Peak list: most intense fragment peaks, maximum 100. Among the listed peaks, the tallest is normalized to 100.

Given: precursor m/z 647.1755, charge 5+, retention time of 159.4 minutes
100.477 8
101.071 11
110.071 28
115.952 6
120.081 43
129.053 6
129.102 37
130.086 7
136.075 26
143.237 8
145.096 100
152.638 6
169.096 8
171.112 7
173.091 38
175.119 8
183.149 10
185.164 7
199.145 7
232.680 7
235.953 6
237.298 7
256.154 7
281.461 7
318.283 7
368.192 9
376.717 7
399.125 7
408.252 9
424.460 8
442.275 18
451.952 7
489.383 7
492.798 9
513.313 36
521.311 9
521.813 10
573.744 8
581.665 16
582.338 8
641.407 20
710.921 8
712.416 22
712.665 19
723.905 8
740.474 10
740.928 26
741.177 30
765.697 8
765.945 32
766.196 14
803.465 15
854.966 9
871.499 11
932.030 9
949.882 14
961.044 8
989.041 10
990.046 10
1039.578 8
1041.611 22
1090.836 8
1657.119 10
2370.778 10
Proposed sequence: TAVNPLLRGVEVGLAHGFFLVGPFVKAGPLR
Certainty: 90%
Modified residues: none; Chemical formula: C153H243N41O36; Intensity explained: 47%; Bonds covered: 11 of 30; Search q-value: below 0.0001; Protein match: Photosystem I reaction center subunit XI, chloroplastic (PSAL, Q9SUI4); Protein positions: 96-126; Measured neutral mass: 3230.841 Da
Matched peaks: 110.071 H immonium, 120.081 F immonium, 145.096 a2, 171.112 int. AV, 173.091 b2, 175.119 y1, 368.192 b4-H2O, 442.275 y4, 492.798 y9++, 513.313 y5, 521.311 y10++, 521.813 y10++ isotope, 641.407 y6, 740.474 y7, 765.945 y14-NH3++, 871.499 y16++, 949.882 b28+++, 990.046 b19++, 1041.611 y10

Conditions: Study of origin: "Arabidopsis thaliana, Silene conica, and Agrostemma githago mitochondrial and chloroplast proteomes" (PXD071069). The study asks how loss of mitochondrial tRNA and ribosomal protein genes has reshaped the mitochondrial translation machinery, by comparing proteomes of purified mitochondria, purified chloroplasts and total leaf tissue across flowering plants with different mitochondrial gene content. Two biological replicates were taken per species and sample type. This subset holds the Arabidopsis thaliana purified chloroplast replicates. The sample: organism: Arabidopsis thaliana; strain: Col-0; material: purified chloroplasts from rosette leaves; time: about 9 weeks after sowing; medium: potting mix, short day (10 h light); extract: PreOmics iST lysis, S-trap tryptic digest. Enzymatic digestion was performed using trypsin. Spectra were recorded on Q Exactive HF using HCD fragmentation.